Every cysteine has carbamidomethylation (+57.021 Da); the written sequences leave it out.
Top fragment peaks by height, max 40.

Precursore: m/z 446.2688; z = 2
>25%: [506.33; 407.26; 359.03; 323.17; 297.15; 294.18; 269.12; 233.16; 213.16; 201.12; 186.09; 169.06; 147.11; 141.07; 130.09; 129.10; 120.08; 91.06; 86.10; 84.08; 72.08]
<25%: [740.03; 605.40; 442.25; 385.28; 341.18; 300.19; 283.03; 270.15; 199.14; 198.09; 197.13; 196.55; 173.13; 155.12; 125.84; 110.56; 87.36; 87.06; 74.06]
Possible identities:
1. ANTVVLFK - firm
Modifications: none
Precursor error: +0.6 ppm
Explained intensity: 68%
Bonds covered: 6 of 7
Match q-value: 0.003
Order not fixed by the main ion series: A1-N2
Annotation: 72.08 is imm V | 74.06 is imm T | 84.08 is imm K-NH3 | 86.10 is imm L/I | 87.06 is imm N | 120.08 is imm F | 129.10 is y(1)-H2O | 130.09 is y(1)-NH3 | 147.11 is y(1) | 169.06 is b(2)-NH3 | 173.13 is int(TV-CO) | 186.09 is b(2) | 199.14 is int(VV) | 201.12 is int(TV) | 213.16 is int(VL) | 269.12 is b(3)-H2O | 294.18 is y(2) | 300.19 is int(TVV) | 407.26 is y(3) | 506.33 is y(4) | 605.40 is y(5)

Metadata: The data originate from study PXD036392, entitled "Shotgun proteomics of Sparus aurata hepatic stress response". The biological source of the sample is Sparus aurata. Experimental condition: material: liver; trial: hypoxia; time: 48 h. The digestion used trypsin. The instrument was Q Exactive.